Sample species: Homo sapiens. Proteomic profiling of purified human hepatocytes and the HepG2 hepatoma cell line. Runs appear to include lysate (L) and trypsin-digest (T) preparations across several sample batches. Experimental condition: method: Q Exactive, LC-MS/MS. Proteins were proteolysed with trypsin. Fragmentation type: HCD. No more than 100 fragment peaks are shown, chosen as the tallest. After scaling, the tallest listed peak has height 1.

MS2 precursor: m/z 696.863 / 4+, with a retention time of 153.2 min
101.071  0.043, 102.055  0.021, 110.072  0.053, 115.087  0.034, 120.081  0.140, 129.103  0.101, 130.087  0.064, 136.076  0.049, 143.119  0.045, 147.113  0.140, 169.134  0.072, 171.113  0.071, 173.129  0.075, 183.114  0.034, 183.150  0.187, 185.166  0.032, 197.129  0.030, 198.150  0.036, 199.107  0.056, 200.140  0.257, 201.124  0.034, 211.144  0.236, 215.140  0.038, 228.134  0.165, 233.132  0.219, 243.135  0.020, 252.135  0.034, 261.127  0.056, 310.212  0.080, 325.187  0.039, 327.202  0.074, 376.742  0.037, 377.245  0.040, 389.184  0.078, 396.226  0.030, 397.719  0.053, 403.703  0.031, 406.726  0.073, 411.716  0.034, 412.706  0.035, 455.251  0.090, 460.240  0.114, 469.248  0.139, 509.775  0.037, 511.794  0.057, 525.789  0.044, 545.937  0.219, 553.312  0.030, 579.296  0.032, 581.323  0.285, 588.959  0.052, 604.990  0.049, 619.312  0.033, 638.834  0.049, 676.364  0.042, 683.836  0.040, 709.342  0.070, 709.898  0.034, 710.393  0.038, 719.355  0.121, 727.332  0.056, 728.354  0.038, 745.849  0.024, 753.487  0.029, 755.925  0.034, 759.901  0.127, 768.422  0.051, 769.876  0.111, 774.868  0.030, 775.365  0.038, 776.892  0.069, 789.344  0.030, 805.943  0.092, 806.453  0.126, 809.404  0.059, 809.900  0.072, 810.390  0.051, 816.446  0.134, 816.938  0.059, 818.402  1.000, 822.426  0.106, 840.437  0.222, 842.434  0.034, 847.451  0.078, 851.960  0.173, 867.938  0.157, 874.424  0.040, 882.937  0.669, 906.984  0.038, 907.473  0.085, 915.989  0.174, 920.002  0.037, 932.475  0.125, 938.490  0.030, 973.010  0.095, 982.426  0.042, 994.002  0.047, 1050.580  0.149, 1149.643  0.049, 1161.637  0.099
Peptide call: [+42.0106]-FGKHGGTIPIVPTAEFQDRISGASEK
Chance of being right: 90%
Modified residues: acetylation on the N-terminus; Intensity explained: 39%; Bonds covered: 9 of 25; Organism: Homo sapiens; Order not fixed by the main ion series: F1-I8, F16-E25
What each peak is: 101.071 = immonium Q, 102.055 = immonium E, 110.072 = immonium H, 120.081 = immonium F, 129.103 = y1-H2O, 130.087 = y1-NH3, 147.113 = y1, 310.212 = int. PIV, 411.716 = b8-H2O²⁺, 460.240 = b9-H2O²⁺, 469.248 = b9²⁺, 525.789 = b10²⁺, 545.937 = y15³⁺, 619.312 = y11²⁺, 683.836 = y12²⁺, 709.342 = b7-H2O, 709.898 = b14²⁺, 710.393 = b14²⁺ iso1, 719.355 = y13²⁺, 769.876 = y14²⁺, 809.404 = y15-H2O²⁺, 809.900 = y15-H2O²⁺ iso1, 818.402 = y15²⁺, 822.426 = b8-H2O, 840.437 = b8, 867.938 = y16²⁺, 973.010 = y18²⁺, 1050.580 = b10, 1149.643 = b11